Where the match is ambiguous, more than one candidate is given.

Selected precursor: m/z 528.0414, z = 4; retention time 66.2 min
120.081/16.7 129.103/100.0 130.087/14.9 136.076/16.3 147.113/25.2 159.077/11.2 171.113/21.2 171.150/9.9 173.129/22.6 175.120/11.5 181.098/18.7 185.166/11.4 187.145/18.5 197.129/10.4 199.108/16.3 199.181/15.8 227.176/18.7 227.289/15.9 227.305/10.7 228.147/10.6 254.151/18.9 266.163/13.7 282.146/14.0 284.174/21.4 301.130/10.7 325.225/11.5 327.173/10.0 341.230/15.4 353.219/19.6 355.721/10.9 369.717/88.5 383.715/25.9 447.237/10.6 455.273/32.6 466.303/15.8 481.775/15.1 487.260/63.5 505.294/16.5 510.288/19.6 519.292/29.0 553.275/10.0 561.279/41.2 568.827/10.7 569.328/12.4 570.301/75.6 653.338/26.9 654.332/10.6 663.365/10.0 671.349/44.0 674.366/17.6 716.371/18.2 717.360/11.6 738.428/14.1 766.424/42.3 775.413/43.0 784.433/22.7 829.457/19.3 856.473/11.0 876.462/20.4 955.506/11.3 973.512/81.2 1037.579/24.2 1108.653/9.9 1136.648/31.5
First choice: none found

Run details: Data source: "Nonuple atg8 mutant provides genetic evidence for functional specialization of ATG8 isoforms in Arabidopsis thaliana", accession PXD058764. Sample source (organism): Arabidopsis thaliana. Recorded for this sample: strain: Col-0; material: seedlings, 7-day-old; extract: streptavidin pull-down of biotinylated proteins, on-bead trypsin digest. Protein digestion was performed with trypsin. Precursors were fragmented using HCD; instrument: Orbitrap Exploris 480.